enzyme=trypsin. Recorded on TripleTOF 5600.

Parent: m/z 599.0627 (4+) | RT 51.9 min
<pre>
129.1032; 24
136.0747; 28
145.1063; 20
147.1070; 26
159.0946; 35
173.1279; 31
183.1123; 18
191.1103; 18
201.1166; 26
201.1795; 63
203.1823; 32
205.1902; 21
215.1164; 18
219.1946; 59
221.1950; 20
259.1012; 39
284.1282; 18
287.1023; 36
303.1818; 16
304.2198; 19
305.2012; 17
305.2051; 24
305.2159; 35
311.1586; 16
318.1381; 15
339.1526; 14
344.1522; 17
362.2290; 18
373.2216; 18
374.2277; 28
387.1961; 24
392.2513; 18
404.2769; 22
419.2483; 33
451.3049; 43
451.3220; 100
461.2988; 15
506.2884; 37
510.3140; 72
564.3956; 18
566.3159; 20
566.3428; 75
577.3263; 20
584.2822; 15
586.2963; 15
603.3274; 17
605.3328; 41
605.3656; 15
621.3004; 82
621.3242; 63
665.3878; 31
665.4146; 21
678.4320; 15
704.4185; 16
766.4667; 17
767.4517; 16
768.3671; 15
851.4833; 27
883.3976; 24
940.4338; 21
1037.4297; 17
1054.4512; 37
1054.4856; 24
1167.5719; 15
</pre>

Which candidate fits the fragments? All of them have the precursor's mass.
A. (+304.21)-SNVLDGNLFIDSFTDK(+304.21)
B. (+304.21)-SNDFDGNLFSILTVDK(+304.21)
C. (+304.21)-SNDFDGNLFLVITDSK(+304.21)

Answer: B, (+304.21)-SNDFDGNLFSILTVDK(+304.21).

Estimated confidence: 99%
Fragment matches:
DGN internal	287.1023
tag ion	305.2159
b1	392.2513
y1	451.3220
b2	506.2884
y2	566.3428
y8-NH3^2+	605.3656
b3	621.3242
y3	665.4146
y4	766.4667
b5	883.3976
b6	940.4338
b7-NH3	1037.4297
b7	1054.4856
b8	1167.5719